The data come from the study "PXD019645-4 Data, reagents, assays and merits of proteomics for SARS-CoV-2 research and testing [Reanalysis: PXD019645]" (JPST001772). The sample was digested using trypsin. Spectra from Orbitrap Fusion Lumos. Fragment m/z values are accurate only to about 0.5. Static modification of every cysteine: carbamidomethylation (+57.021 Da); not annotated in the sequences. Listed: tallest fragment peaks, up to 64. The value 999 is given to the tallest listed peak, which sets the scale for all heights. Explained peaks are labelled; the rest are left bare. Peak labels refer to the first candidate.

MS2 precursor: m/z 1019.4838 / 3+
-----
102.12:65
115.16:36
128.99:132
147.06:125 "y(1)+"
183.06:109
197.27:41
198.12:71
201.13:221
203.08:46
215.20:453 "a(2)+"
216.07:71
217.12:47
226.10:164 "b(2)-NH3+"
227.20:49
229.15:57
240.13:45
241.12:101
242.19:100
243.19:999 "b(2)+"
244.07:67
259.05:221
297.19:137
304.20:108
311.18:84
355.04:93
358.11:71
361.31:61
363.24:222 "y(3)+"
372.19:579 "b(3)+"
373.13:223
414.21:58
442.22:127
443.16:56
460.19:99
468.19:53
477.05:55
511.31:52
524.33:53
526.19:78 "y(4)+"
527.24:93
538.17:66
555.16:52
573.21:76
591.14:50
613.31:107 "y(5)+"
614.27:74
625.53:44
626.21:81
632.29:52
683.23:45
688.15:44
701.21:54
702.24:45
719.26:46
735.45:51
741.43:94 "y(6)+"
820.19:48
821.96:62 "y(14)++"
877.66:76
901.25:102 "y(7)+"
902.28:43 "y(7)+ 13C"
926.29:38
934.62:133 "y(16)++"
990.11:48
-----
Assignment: IEEVSDTSSLQPQASLKQDVCQSYSEK
Assignment confidence: good
Modifications: only the fixed ones; Chemical formula: C127H206N34O51S; Calculated monoisotopic mass: 3055.4292 Da; Matched intensity: 45%; Bond coverage: 10 of 26; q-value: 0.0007